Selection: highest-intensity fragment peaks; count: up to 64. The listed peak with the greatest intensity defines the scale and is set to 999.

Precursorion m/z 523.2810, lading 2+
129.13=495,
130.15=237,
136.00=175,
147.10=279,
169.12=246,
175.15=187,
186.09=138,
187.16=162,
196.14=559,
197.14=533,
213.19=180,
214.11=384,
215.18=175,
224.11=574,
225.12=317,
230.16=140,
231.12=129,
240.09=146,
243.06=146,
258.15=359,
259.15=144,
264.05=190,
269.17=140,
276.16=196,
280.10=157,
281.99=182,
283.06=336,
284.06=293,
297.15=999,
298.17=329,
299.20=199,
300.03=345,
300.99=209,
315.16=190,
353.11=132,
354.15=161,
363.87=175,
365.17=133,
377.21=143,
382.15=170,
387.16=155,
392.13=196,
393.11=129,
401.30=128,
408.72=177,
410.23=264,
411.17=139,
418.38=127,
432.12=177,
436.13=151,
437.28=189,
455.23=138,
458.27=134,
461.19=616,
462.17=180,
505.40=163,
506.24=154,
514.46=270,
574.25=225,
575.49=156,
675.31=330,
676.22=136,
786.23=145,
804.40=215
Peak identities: 147.10 = y1+; 461.19 = y3+; 574.25 = y4+; 804.40 = y6+; 129.13 = y1-H2O+; 224.11 = b2-H2O+; 455.23 = b4-NH3+; 214.11 = a2+; 514.46 = p-H2O++; 462.17 = y3+ isotope
Plausible peptides:
  KLMVIFS(ph)K: 0.99
Modifications: phosphorylation on S7; Theoretical neutral mass: 1044.5443 Da; Error: +3.0 ppm; Source protein: 45 kDa calcium-binding protein (Sdf4, Q61112); Protein positions: 101-108; Taxon: Mus musculus; Order not fixed by the main ion series: K1-L2, M3-V4, F6-S7

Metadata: The sample originates from Mus musculus. These spectra were measured on Orbitrap Fusion Lumos. Low-resolution MS/MS; allow 0.5 m/z on fragment masses.